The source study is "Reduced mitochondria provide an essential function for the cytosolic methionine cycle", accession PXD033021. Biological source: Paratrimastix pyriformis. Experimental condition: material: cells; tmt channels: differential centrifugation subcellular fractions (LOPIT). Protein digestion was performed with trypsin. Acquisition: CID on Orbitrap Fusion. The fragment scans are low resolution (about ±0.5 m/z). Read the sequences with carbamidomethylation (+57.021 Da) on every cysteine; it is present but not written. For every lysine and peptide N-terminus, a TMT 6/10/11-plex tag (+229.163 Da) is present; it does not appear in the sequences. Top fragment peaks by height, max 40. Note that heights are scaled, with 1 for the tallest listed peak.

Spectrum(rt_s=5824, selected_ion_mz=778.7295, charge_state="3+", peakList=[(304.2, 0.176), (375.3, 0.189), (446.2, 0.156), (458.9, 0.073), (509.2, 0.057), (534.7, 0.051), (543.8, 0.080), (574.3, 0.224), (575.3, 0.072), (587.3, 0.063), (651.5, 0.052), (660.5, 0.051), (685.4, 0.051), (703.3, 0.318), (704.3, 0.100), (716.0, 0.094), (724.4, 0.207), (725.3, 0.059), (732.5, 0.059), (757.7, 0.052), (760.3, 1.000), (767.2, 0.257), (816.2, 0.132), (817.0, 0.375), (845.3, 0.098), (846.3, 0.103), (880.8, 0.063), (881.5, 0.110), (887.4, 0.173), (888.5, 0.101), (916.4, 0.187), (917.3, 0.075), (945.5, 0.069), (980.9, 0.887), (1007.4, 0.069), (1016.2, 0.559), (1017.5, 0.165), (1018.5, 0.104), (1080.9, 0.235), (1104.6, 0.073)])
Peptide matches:
* QATSDLATSSQQALEQAAER | 0.99
Molecular formula: C92[13C]4H161N28[15N]O38
Monoisotopic mass: 2333.1662 Da
Share of listed intensity explained: 76%
Bonds covered: 13 of 19
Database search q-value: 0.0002
Protein match: Uncharacterized protein (PAPYR_1802, A0ABQ8US66)
Location: 884-903
Neutral mass: 2333.167 Da
Order taken from the database: Q1-D5, L6-A7, S10-Q11
Annotation: {"y2": 304.2, "y3": 375.3, "y4": 446.2, "b8++": 509.2, "y5": 574.3, "y5 isotope": 575.3, "b10-H2O++": 587.3, "b11-H2O++": 651.5, "b11++": 660.5, "y6-H2O": 685.4, "y6": 703.3, "y6 isotope": 704.3, "b12++": 724.4, "b5": 732.5, "b13++": 760.3, "b14++ or y7": 816.2, "y8": 887.4, "b7": 916.4, "b7 isotope": 917.3, "b17++": 980.9, "b18++": 1016.2, "b8": 1017.5, "b8 isotope": 1018.5, "b19++": 1080.9, "b9": 1104.6}